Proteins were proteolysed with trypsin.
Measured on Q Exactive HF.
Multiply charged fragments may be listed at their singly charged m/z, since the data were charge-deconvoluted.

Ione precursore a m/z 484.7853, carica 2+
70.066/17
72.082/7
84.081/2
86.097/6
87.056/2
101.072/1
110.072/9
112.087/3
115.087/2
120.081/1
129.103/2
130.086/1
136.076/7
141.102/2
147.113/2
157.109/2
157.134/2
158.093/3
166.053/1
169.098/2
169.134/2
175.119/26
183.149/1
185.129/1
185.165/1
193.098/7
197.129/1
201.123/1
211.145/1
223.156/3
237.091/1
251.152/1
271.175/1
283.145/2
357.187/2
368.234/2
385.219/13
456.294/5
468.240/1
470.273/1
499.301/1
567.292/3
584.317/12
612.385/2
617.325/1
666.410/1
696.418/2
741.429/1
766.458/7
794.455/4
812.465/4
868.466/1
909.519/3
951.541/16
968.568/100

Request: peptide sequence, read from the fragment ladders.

A precursor at m/z 484.7853 with charge 2+ means a neutral mass of 967.556 Da.

y ladder, starting at 19.018 for water plus a proton, read from the C-terminus:
y1 175.119: +156.101 = R
y? 499.301: +324.182 = unidentified residues
y? 612.385: +113.084 = L/I
y? 741.429: +129.044 = E
y? 812.465: +71.036 = A
From the final y ion to the whole peptide (MH+): 156.10 = R

The b ladder begins at 1.007 (a proton) and is read from the N-terminus:
b? 357.187: +356.180 = unidentified residues
b? 470.273: +113.086 = L/I
b? 584.317: +114.044 = N
b? 794.455: +210.138 = a mass that would fit L/I + P
From the last b ion to the whole peptide (MH+ - H2O): 156.10 = R

Reading, N- to C-terminus: RAELN{210.138}R (unresolved stretches are given as masses). Mass does not tell L from I, so L stands for either.

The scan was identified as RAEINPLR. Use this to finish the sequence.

PL weighs 210.137, for the gap of 210.138.
Calculated mass 967.556 Da; observed 967.556 Da.

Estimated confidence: secure
What each peak is: 70.07 imm P, 86.10 imm L/I, 87.06 imm N, 112.09 imm R-NH3, 157.11 y1-H2O, 158.09 y1-NH3, 175.12 y1, 271.18 y2-NH3, 357.19 b3, 368.23 y3-NH3, 470.27 b4, 499.30 y4, 567.29 b5-NH3, 584.32 b5, 612.39 y5, 741.43 y6, 766.46 a7, 794.46 b7, 812.47 y7, 968.57 precursor